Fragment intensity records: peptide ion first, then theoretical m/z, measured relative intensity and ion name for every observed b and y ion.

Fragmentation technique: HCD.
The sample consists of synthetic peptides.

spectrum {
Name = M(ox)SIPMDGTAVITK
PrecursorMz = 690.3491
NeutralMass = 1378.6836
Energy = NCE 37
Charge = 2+
|mz|rel. int.|assignment|
|:-:|:-:|:-:|
|147.113|18|y1|
|235.075|90|b2|
|248.160|23|y2|
|348.159|100|b3|
|361.245|18|y3|
|445.212|2|b4|
|460.313|16|y4|
|516.773|9|y10++|
|531.350|11|y5|
|632.398|3|y6|
|689.419|17|y7|
|804.446|17|y8|
|935.487|12|y9|
|1032.539|73|y10|
}

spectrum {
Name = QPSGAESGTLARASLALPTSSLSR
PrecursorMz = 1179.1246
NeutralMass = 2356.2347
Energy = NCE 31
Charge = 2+
|mz|rel. int.|assignment|
|:-:|:-:|:-:|
|175.119|42|y1|
|226.119|8|b2|
|262.151|11|y2|
|462.267|9|y4|
|549.299|13|y5|
|715.410|7|y14++|
|747.400|47|y7|
|822.476|8|y16++|
|850.986|11|y17++|
|860.484|14|y8|
|894.502|100|y18++|
|931.521|9|y9|
|1066.569|75|y22++|
|1092.069|11|b23++|
|1115.095|8|y23++|
|1131.637|11|y11|
|1202.674|24|y12|
|1610.850|15|b17|
}

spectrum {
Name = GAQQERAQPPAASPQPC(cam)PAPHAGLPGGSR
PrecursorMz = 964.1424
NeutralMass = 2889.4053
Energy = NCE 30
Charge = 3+
|mz|rel. int.|assignment|
|:-:|:-:|:-:|
|129.066|2|b2|
|175.119|5|y1|
|257.124|4|b3|
|371.186|1|b7++|
|376.194|2|y4|
|385.183|1|b4|
|435.215|3|b8++|
|473.247|52|y5|
|474.754|31|y10++|
|483.741|12|b9++|
|532.268|7|b10++|
|558.799|27|y12++|
|567.786|8|b11++|
|586.331|5|y6|
|603.305|11|b12++|
|638.814|10|y13++|
|643.352|29|y7|
|646.821|10|b13++|
|670.327|8|b6|
|687.341|51|y14++|
|695.347|3|b14++|
|714.389|28|y8|
|741.364|11|b7|
|751.370|3|y15++|
|759.376|6|b15++|
|799.896|16|y16++|
|843.412|5|y17++|
|851.448|10|y9|
|869.422|100|b8|
|887.918|2|b17++|
|914.450|2|y19++|
|948.501|67|y10|
|962.976|2|y20++|
|966.475|5|b9|
|971.963|2|b19++|
|1011.502|12|y21++|
|1019.538|8|y11|
|1075.532|3|y22++|
|1089.019|2|b21++|
|1111.050|2|y23++|
|1116.591|73|y12|
|1124.537|2|b22++|
|1134.565|14|b11|
|1153.048|3|b23++|
|1205.602|21|b12|
|1209.590|3|b24++|
|1276.621|14|y13|
|1292.634|50|b13|
|1358.654|1|b28++|
|1373.674|64|y14|
|1501.733|4|y15|
|1517.745|24|b15|
|1598.786|7|y16|
|1685.818|2|y17|
|1942.919|2|b19|
}

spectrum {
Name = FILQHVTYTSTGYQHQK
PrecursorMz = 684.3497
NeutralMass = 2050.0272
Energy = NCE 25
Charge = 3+
|mz|rel. int.|assignment|
|:-:|:-:|:-:|
|147.113|10|y1|
|261.160|55|b2|
|275.171|13|y2|
|352.180|4|y5++|
|374.244|10|b3|
|380.690|11|y6++|
|412.230|14|y3|
|420.242|5|b7++|
|431.214|18|y7++|
|474.730|18|y8++|
|501.774|5|b8++|
|502.302|4|b4|
|525.254|13|y9++|
|540.289|10|y4|
|552.298|13|b9++|
|595.814|3|b10++|
|606.786|7|y10++|
|639.361|9|b5|
|646.338|1|b11++|
|657.310|9|y11++|
|674.848|1|b12++|
|703.352|17|y5|
|706.844|13|y12++|
|738.430|12|b6|
|756.380|1|b13++|
|760.374|49|y6|
|775.373|49|y13++|
|820.409|1|b14++|
|839.403|22|y14++|
|839.477|10|b7|
|861.421|29|y7|
|888.939|10|b15++|
|895.945|100|y15++|
|948.453|30|y8|
|952.487|6|y16++|
|952.968|14|b16++|
|1002.541|11|b8|
|1049.501|15|y9|
|1103.588|6|b9|
|1190.620|2|b10|
|1212.564|6|y10|
|1291.668|1|b11|
|1313.612|8|y11|
|1348.690|2|b12|
|1412.680|2|y12|
|1511.753|2|b13|
|1639.812|1|b14|
}

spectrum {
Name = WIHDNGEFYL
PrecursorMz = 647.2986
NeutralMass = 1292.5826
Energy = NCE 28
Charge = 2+
|mz|rel. int.|assignment|
|:-:|:-:|:-:|
|132.102|14|y1|
|295.165|42|y2|
|426.685|5|b7++|
|437.230|4|b3|
|500.220|4|b8++|
|552.257|4|b4|
|666.299|6|b5|
|852.363|45|b7|
|999.432|100|b8|
|1162.495|23|b9|
}

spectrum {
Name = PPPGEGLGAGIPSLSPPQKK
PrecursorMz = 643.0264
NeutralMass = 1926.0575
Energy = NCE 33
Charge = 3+
|mz|rel. int.|assignment|
|:-:|:-:|:-:|
|147.113|20|y1|
|195.113|4|b2|
|275.208|5|y2|
|478.230|9|b5|
|491.290|100|y9++|
|500.319|6|y4|
|535.251|6|b6|
|597.372|56|y5|
|648.335|10|b7|
|684.404|31|y6|
|705.357|18|b8|
|776.394|12|b9|
|797.488|12|y7|
|833.415|77|b10|
|884.520|23|y8|
|946.499|40|b11|
|981.573|78|y9|
}

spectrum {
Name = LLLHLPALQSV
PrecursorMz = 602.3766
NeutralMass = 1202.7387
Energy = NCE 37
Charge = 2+
|mz|rel. int.|assignment|
|:-:|:-:|:-:|
|118.086|34|y1|
|205.118|62|y2|
|227.175|12|b2|
|333.177|5|y3|
|340.259|4|b3|
|344.231|3|b6++|
|379.750|2|b7++|
|477.318|96|b4|
|590.402|100|b5|
|614.351|3|y6|
|687.455|6|b6|
|758.492|77|b7|
|871.576|19|b8|
|999.635|3|b9|
}

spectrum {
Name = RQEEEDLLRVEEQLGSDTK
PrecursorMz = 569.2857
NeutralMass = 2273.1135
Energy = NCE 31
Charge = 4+
|mz|rel. int.|assignment|
|:-:|:-:|:-:|
|147.113|9|y1|
|248.160|36|y2|
|254.124|1|y5++|
|272.130|2|b4++|
|285.167|7|b2|
|310.666|4|y6++|
|336.651|1|b5++|
|363.187|6|y3|
|374.695|1|y7++|
|394.164|1|b6++|
|414.210|14|b3|
|450.219|9|y4|
|450.707|1|b7++|
|507.241|100|y5|
|507.249|100|b8++|
|543.252|23|b4|
|553.272|2|y10++|
|585.299|11|b9++|
|589.967|1|b14+++|
|620.325|35|y6|
|631.323|3|y11++|
|634.833|6|b10++|
|672.295|8|b5|
|687.865|12|y12++|
|699.355|27|b11++|
|744.407|6|y13++|
|748.384|3|y7|
|763.876|68|b12++|
|787.322|32|b6|
|801.920|8|y14++|
|827.905|83|b13++|
|866.442|3|y15++|
|877.426|1|y8|
|884.447|1|b14++|
|900.406|5|b7|
}

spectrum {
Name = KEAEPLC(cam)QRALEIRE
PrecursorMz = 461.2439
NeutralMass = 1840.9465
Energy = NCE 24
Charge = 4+
|mz|rel. int.|assignment|
|:-:|:-:|:-:|
|148.060|2|y1|
|229.616|1|b4++|
|258.145|1|b2|
|278.142|3|b5++|
|304.162|1|y2|
|329.182|2|b3|
|330.190|1|y5++|
|334.684|1|b6++|
|371.522|1|b9+++|
|392.205|6|y9+++|
|414.700|1|b7++|
|417.246|5|y3|
|443.759|2|y7++|
|458.225|22|b4|
|462.250|11|y11+++|
|507.788|22|y8++|
|546.288|4|y4|
|555.277|24|b5|
|556.779|1|b9++|
|587.803|100|y9++|
|592.298|3|b10++|
|644.346|15|y10++|
|648.840|1|b11++|
|659.372|1|y5|
|668.361|6|b6|
|692.872|5|y11++|
|713.361|1|b12++|
}